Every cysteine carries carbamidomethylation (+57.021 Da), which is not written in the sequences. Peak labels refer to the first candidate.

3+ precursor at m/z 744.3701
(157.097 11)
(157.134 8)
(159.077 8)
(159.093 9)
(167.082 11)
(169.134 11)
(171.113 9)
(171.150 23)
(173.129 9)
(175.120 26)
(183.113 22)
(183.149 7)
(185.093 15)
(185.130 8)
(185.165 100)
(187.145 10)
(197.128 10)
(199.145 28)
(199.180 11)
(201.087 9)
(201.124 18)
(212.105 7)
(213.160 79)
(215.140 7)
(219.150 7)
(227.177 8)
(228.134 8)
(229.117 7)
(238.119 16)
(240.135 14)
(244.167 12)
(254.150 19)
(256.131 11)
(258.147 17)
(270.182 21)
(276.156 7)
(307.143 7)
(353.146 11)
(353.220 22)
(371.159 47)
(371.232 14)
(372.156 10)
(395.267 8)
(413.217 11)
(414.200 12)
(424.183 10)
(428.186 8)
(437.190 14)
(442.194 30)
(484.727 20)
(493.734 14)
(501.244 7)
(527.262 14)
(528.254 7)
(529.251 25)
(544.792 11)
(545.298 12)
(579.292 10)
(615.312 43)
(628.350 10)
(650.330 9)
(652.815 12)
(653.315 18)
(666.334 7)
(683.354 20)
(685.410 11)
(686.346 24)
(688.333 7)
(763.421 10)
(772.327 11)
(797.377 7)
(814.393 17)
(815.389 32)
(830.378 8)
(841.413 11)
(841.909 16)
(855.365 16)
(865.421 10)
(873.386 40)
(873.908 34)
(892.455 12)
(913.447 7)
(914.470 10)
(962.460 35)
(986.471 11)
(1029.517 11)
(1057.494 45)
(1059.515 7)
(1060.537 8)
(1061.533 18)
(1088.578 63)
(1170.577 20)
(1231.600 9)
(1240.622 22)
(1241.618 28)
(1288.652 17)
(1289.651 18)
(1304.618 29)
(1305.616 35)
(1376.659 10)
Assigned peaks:
y2	276.156
y5	615.312
y6	686.346
y7	815.389
y8	962.460
y9	1061.533
b7	772.327
b8	873.386
b8 2+	437.190
b9	986.471
b9 2+	493.734
b10	1057.494
b10 2+	529.251
b11	1170.577
y2-H2O	258.147
y7-H2O	797.377
y10-NH3 2+	579.292
b8-H2O	855.365
b8-H2O 2+	428.186
b9-H2O 2+	484.727
Top candidate: RAEDNADTLALVFEAPNQEK
ID confidence: 0.99
Calculated monoisotopic mass: 2230.0866 Da; Species: Homo sapiens; Precursor neutral mass: 2230.088 Da; Peptide ends: one end was not made by the enzyme; Residues the ladder does not order: R1-D7, P16-Q18, E19-K20

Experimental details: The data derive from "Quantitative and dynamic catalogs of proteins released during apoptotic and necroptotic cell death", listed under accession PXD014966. Species sampled: Homo sapiens. The proteins were cleaved with trypsin. Fragmentation was carried out by HCD.